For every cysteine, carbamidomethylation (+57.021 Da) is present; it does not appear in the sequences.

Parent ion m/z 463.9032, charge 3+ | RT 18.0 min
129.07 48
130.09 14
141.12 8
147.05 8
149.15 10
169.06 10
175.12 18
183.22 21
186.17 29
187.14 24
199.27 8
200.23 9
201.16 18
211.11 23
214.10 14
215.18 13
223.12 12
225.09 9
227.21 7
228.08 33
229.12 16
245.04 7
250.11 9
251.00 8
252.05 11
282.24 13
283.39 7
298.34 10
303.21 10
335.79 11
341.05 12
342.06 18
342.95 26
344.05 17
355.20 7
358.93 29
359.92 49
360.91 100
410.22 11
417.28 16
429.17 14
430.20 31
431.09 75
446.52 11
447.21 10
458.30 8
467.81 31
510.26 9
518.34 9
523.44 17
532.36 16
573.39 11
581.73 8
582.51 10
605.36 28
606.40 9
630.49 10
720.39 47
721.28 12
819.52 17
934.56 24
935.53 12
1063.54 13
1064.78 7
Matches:
1. LNVEDVDSTKNR - very strong
PTMs: none
Formula: C56H96N18O23
Backbone bonds with an ion: 9 of 11
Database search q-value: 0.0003
Protein: Secretogranin-3 (SCG3, Q8WXD2)
Taxon: Homo sapiens
Observed mass: 1388.688 Da
Order not fixed by the main ion series: L1-N2, K10-N11
Interpreted peaks: y1+ at 175.12, b2-NH3+ at 211.11, b2+ at 228.08, y5++ at 303.21, b6++ at 335.79, y9+++ at 355.20, y6++ at 360.91, y7++ at 410.22, y3+ at 417.28, prec-H2O+++ at 458.30, y8++ at 467.81, y4+ at 518.34, y9-H2O++ at 523.44, y9++ at 532.36, y10++ at 581.73, y5+ at 605.36, y5+ isotope at 606.40, y6+ at 720.39, y6+ isotope at 721.28, y7+ at 819.52, y8+ at 934.56, y8+ isotope at 935.53, y9+ at 1063.54

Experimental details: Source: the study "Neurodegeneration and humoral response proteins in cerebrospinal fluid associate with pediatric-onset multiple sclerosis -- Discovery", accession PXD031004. The sample comes from Homo sapiens. Sample details: material: cerebrospinal fluid; time: first demyelinating attack. Protein digestion was performed with trypsin. The experiment used Orbitrap Fusion as its mass spectrometer. Fragments were measured at unit resolution, so match them within 0.5 m/z.